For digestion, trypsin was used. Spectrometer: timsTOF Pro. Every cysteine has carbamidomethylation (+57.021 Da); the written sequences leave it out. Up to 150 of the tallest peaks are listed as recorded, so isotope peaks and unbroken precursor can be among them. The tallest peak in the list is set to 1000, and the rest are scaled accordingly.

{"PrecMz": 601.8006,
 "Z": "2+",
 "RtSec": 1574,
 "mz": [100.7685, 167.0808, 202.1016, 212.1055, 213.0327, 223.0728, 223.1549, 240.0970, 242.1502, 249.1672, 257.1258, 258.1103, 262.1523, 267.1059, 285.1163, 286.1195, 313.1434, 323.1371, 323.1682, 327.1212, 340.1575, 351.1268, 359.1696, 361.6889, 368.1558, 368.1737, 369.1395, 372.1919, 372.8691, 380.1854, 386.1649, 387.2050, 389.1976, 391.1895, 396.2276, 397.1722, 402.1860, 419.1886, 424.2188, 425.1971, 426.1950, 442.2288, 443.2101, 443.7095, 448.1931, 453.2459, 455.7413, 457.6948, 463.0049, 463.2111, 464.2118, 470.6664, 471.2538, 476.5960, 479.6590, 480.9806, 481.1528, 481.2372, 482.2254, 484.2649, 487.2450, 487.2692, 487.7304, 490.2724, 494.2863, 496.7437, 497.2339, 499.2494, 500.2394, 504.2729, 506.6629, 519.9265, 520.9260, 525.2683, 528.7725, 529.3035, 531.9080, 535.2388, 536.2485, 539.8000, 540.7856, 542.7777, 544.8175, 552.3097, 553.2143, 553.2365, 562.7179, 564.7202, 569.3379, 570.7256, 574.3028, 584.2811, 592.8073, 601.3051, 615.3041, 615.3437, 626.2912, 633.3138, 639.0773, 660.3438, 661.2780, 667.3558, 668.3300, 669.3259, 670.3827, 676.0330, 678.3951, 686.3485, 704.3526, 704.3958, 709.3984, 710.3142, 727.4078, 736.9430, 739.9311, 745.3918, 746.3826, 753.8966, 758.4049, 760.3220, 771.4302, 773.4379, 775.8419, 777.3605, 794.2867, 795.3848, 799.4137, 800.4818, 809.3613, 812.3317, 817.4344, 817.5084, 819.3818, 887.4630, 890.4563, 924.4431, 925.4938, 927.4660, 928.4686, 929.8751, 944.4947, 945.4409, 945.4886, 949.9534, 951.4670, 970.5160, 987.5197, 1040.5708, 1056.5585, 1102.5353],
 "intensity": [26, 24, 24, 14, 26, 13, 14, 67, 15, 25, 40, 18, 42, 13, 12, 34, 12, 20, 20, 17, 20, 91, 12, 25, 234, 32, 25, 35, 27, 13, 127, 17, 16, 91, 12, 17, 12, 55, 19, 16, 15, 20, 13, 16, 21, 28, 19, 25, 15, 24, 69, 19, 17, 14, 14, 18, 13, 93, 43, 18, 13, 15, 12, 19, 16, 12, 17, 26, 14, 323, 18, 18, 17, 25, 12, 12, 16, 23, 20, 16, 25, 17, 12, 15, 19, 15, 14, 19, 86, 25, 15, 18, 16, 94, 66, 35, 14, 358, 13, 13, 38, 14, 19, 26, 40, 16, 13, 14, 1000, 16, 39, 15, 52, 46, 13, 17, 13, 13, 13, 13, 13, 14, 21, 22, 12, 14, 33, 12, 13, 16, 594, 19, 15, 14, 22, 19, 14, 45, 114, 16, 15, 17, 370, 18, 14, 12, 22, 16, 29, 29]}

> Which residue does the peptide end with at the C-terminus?
The residue is arginine (R).

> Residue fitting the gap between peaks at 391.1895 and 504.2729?
The step is 113.0834; leucine or isoleucine (L/I) has residue mass 113.0841 and matches it.

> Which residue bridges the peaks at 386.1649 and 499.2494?
The peaks are 113.0845 apart, matching leucine or isoleucine (L/I) with residue mass 113.0841.

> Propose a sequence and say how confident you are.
{"EQQLAEIESR": "99%"}

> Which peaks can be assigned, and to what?
240.10 [b2-18] | 242.15 [internal QL] | 258.11 [b2] | 262.15 [y2] | 368.16 [b3-18] | 369.14 [b3-17] | 386.16 [b3] | 391.19 [y3] | 442.23 [internal QLAE] | 443.21 [internal AEIE] | 471.25 [a4] | 481.24 [b4-18] | 482.23 [b4-17] | 487.25 [y4-17] | 499.25 [b4] | 504.27 [y4] | 528.77 [y9-17^2+] | 615.30 [y5-18] | 633.31 [y5] | 686.35 [y6-18] | 704.35 [y6] | 795.38 [b7-17] | 799.41 [y7-18] | 817.43 [y7] | 928.47 [y8-17] | 945.49 [y8]

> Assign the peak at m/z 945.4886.
The peak at m/z 945.4886 is y8: the last 8 residues (QLAEIESR), charge 1+.

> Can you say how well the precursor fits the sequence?
By calculation the m/z is 601.8042, which means an error of -6.0 ppm.

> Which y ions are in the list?
y2, y3, y4, y5, y6, y7 and y8.

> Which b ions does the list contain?
b2, b3 and b4.